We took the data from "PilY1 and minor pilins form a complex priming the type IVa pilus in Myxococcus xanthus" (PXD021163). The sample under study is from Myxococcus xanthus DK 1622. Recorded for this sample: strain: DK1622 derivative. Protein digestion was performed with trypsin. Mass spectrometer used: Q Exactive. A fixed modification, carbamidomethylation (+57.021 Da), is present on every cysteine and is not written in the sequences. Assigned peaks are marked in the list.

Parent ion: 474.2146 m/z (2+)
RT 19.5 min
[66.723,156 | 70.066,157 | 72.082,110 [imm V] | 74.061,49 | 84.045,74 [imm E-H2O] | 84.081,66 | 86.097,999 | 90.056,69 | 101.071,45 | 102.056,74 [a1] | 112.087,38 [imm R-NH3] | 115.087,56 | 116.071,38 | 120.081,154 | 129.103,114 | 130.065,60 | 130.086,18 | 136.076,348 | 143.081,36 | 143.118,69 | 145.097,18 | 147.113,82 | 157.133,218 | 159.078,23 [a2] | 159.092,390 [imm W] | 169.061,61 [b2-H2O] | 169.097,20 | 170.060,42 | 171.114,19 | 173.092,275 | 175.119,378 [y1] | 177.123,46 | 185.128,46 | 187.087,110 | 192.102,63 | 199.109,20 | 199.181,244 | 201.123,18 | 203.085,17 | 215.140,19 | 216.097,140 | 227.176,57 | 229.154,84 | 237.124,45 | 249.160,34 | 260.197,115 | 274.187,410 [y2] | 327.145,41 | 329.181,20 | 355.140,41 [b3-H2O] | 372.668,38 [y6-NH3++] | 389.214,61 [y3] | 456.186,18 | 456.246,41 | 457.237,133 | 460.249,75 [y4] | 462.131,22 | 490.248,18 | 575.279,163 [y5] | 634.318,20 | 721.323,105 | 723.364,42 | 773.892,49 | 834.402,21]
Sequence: EGWDADVR
Confidence in the match: confident, 99%
Modifications: none
Molecular formula: C40H58N12O15
Calculated monoisotopic mass: 946.4145 Da
Matched intensity: 29%
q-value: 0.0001